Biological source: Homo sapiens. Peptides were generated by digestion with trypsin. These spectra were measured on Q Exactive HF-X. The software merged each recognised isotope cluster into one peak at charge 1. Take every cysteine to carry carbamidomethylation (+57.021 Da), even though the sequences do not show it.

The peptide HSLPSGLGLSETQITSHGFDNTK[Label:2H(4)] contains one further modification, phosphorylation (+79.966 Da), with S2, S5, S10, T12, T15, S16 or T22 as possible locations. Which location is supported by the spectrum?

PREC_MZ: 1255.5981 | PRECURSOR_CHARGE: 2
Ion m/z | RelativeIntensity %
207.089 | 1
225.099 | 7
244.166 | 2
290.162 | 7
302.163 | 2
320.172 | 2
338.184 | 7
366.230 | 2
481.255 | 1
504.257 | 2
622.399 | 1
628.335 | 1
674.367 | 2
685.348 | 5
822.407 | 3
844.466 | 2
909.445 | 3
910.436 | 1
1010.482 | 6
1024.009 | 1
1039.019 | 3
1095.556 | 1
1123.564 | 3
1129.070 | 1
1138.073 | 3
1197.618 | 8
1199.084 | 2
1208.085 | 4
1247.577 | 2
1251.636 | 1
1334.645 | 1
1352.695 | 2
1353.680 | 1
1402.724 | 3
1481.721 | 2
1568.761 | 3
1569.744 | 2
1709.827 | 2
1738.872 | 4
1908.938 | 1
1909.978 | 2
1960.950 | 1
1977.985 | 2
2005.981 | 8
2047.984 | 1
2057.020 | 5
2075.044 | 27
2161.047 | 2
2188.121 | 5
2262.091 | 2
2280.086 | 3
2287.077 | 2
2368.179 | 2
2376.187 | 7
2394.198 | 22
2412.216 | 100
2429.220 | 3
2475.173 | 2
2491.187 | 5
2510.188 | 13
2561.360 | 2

What is seen for b2 at 225.099 and b3 at 338.184 fits S5 and does not fit S2. When tested against y14 at 1568.761, y16 at 1738.872 and y18 at 1908.938, the placement at S5 holds and the placement at S10 does not. Take y13 at 1481.721, y14 at 1568.761 and y16 at 1738.872: this evidence fits S5 and not T12. So it is S5: HSLPS[Phospho]GLGLSETQITSHGFDNTK[Label:2H(4)].

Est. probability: 99%
Peak annotations: {"207.089": "b2-H2O", "225.099": "b2", "320.172": "b3-H2O", "338.184": "b3", "366.230": "y3", "481.255": "y4", "504.257": "b5-H3PO4", "628.335": "y5", "674.367": "b7-H3PO4", "685.348": "y6", "822.407": "y7", "844.466": "b9-H3PO4", "909.445": "y8", "1010.482": "y9", "1024.009": "b20-H3PO4 2+", "1123.564": "y10", "1138.073": "y22-H3PO4 2+", "1251.636": "y11", "1334.645": "y12-H2O", "1352.695": "y12", "1402.724": "b14-H3PO4", "1481.721": "y13", "1568.761": "y14", "1738.872": "y16", "1908.938": "y18", "1977.985": "y19-H3PO4", "2075.044": "y20-H3PO4", "2161.047": "b21-H3PO4", "2188.121": "y21-H3PO4", "2262.091": "b22-H3PO4", "2510.188": "precursor"}